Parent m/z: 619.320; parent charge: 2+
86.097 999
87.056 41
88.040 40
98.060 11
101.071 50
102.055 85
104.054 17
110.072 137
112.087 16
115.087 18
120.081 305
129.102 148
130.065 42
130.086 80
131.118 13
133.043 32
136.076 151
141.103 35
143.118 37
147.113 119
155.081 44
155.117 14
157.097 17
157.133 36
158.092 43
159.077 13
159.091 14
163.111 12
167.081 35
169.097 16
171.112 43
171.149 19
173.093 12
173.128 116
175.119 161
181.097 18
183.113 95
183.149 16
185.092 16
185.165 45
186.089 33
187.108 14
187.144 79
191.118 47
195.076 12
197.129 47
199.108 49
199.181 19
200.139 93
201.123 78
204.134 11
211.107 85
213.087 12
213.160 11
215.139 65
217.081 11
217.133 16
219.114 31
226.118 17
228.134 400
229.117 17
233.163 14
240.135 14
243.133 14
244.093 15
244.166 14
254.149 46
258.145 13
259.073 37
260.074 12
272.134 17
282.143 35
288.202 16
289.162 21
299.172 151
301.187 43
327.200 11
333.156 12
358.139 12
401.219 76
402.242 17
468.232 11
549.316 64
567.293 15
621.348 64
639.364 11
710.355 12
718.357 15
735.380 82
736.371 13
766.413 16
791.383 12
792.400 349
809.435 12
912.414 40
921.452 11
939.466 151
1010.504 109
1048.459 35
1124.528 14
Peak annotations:
86.097	imm L/I
87.056	imm N
112.087	imm R-NH3
120.081	imm F
158.092	y1-NH3
175.119	y1
186.089	int. NA
191.118	int. AF-CO
200.139	a2
211.107	b2-NH3
219.114	int. AF
228.134	b2
244.093	int. GN[Deamidated]A
272.134	y2-NH3
282.143	b3-NH3
289.162	y2
299.172	b3
333.156	int. NAF
402.242	y3
549.316	y4
718.357	y6-NH3
735.380	y6
792.400	y7
939.466	y8
1010.504	y9
Ranking: {"LNAFGN[Deamidated]AFLNR": 0.99}
Mods: deamidation on N6
Chemical formula: C56H84N16O16
Calculated mass: 1236.6251 Da
Intensity explained: 55%
Precursor neutral mass: 1236.625 Da
Order not fixed by the main ion series: L1-N2, N6-A7

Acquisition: Origin (species): Homo sapiens. Experimental condition: material: cell line; strain: JHOS4. Peptides were produced with trypsin as the protease. The fragments were produced by HCD.